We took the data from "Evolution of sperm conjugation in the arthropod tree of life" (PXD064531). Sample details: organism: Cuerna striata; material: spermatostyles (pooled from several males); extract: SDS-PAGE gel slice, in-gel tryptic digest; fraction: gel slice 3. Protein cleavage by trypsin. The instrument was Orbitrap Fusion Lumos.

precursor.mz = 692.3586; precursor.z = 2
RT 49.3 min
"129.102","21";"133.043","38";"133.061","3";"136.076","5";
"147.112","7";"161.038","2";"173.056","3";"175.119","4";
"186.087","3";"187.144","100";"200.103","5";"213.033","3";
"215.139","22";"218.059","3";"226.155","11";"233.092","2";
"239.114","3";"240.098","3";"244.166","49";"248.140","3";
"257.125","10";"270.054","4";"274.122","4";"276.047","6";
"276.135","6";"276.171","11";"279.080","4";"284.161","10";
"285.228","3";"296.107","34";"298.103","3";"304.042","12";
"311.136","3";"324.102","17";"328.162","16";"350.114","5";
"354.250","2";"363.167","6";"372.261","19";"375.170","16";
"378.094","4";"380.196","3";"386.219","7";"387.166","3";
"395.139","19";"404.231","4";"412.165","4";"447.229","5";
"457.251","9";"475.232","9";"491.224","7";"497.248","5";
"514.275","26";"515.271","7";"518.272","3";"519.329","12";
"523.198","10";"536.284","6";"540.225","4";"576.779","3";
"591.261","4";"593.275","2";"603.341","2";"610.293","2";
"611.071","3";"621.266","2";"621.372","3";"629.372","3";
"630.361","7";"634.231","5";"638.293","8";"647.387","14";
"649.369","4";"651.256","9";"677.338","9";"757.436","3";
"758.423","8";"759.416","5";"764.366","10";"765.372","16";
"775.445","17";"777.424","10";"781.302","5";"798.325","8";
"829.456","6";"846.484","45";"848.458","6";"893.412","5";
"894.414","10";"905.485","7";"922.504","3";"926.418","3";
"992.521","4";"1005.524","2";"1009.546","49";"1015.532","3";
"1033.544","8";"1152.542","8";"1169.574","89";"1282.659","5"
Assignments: y1 at 147.112; y2 at 244.166; y3 at 372.261; y4 at 519.329; y5 at 647.387; y6 at 775.445; y7 at 846.484; y8 at 1009.546; y9 at 1169.574; y10 at 1282.659; b2 at 215.139; b3 at 375.170; y1-H2O at 129.102; y2-H2O at 226.155; y3-H2O at 354.250; y5-NH3 at 630.361; y6-NH3 at 758.423; y7-NH3 at 829.456; y8-NH3 at 992.521; y9-NH3 at 1152.542; y9-NH3²⁺ at 576.779; b5-H2O at 591.261; a2 at 187.144; int(AQ) at 200.103; int(QF-CO) at 248.140; int(QQ) at 257.125; int(LC[Carbamidomethyl]) at 274.122; int(QF) at 276.135; int(FK) at 276.171; int(C[Carbamidomethyl]Y-CO) at 296.107; int(C[Carbamidomethyl]Y) at 324.102; int(AQQ) at 328.162; int(YAQ) at 363.167; int(C[Carbamidomethyl]YA) at 395.139; int(QFK) at 404.231; int(AQQF) at 475.232; int(YAQQ) at 491.224; int(C[Carbamidomethyl]YAQ) at 523.198; imm. C(cam) at 133.043; imm. Y at 136.076
Peptide: TLC[Carbamidomethyl]YAQQFKPK
Est. probability: 0.99
Competing matches: none found
Monoisotopic mass: 1382.7017 Da | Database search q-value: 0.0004 | Measured neutral mass: 1382.703 Da | Termini: one end was not made by the enzyme | Residues the ladder does not order: none